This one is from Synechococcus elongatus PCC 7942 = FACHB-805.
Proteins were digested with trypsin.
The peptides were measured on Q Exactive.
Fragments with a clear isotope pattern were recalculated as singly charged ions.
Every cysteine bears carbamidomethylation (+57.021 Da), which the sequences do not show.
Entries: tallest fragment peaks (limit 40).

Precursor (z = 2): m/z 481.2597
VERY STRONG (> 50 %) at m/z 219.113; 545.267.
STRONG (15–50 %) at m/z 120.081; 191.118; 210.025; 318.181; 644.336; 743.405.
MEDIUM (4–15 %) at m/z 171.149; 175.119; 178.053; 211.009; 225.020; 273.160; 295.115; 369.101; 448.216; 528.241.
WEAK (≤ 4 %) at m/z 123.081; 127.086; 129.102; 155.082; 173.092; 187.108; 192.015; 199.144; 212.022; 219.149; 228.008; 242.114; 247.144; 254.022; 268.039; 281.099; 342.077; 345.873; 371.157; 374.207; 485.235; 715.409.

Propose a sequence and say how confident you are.
AFVVPGSER - 99%

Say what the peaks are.
120.081: imm. F
127.086: int(PG-CO)
155.082: int(PG)
171.149: int(VV-CO)
175.119: y1
191.118: a2
199.144: int(VV)
219.113: b2
219.149: int(FV-CO)
242.114: int(PGS)
247.144: int(FV)
318.181: b3
371.157: int(PGSE)
448.216: y4
528.241: y5-NH3
545.267: y5
644.336: y6
743.405: y7

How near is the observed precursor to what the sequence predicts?
From the calculated m/z, 481.2587, an error of +2.0 ppm follows.

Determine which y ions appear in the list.
y1, y4, y5, y6 and y7.